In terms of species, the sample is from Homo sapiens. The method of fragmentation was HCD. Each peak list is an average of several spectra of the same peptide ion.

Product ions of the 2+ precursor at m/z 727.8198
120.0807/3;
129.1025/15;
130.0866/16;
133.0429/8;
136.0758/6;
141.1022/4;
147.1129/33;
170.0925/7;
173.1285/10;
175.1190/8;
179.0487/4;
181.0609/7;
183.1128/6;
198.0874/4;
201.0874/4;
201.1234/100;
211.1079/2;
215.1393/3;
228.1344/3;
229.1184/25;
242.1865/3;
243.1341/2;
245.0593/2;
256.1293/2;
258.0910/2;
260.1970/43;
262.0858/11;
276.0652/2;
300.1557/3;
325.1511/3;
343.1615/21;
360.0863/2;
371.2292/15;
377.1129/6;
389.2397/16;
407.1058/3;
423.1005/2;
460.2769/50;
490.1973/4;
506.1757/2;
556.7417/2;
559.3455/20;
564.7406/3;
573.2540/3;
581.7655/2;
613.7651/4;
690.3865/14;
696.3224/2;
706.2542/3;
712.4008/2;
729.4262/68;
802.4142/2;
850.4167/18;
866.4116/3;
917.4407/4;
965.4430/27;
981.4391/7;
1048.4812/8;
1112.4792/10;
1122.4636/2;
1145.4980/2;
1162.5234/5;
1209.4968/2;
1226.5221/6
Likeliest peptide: DLNM[+15.9949]DC[+57.0215]MVAEIK, probability 0.99
Molecular formula: C58H99N15O22S3
Matched intensity: 75%
Bond coverage: 10 of 11
Stretches of unproven order: D1-L2
Matched peaks:
201.12,a2
460.28,y4
260.20,y2
147.11,y1
965.44,y8
229.12,b2
343.16,b3
559.35,y5
850.42,y7
130.09,y1-NH3
389.24,y3
129.10,y1-H2O
371.23,y3-H2O
690.39,y6
262.09,internal NM[+15.9949]
1112.48,y9
1048.48,y9-CH4SO
133.04,imm. C(cam)
1226.52,y10
377.11,internal NM[+15.9949]D
1162.52,y10-CH4SO
490.20,b4
201.09,internal AE
613.77,y10^2
242.19,y2-H2O
300.16,internal VAE
228.13,internal LN
407.11,internal DC[+57.0215]M
325.15,b3-H2O
215.14,internal EI-CO
556.74,y9^2
1209.50,y10-NH3
506.18,internal DC[+57.0215]MV
581.77,y10-CH4SO^2
276.07,internal DC[+57.0215]
423.10,internal M[+15.9949]DC[+57.0215]
243.13,internal EI
211.11,b2-H2O